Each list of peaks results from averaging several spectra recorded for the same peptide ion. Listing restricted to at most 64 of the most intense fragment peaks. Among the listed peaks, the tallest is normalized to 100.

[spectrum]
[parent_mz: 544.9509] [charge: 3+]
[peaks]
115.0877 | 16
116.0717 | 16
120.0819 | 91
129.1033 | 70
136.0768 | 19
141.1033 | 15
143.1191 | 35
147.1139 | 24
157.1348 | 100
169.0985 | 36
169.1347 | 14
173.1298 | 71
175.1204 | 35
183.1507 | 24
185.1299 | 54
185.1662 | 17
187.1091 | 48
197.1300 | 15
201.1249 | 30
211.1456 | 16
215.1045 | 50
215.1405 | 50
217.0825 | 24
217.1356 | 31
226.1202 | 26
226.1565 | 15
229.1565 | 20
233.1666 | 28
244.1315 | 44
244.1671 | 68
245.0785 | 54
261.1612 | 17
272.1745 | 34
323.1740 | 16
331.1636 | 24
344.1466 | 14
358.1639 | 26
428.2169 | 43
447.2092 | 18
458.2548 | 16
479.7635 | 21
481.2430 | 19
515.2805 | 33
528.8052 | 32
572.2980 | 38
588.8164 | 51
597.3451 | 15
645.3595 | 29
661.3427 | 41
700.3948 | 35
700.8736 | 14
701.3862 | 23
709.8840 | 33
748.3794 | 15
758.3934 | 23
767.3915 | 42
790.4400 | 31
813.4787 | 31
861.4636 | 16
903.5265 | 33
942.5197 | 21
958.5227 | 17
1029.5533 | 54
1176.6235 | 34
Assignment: VDELFSELKNWPR
Confidence: firm, 99%
Molecular formula: C75H113N19O22
Calculated monoisotopic mass: 1631.8308 Da
Backbone bonds with an ion: 12 of 12
Protein's organism: Escherichia coli
Assigned peaks:
imm. F: 120.0819
y(1): 175.1204
a(2): 187.1091
b(2): 215.1045
y(2): 272.1745
b(3): 344.1466
internal DEL: 358.1639
y(3): 458.2548
y(8)²⁺: 515.2805
y(4): 572.2980
y(9)²⁺: 588.8164
y(10)²⁺: 645.3595
y(5): 700.3948
y(11)-H2O²⁺: 700.8736
y(11)-H2O²⁺ 13C: 701.3862
y(11)²⁺: 709.8840
y(12)-H2O²⁺: 758.3934
y(12)²⁺: 767.3915
y(6): 813.4787
y(7): 942.5197
y(8): 1029.5533
y(9): 1176.6235

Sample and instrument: The sample was sourced from Escherichia coli. Precursors were fragmented using HCD.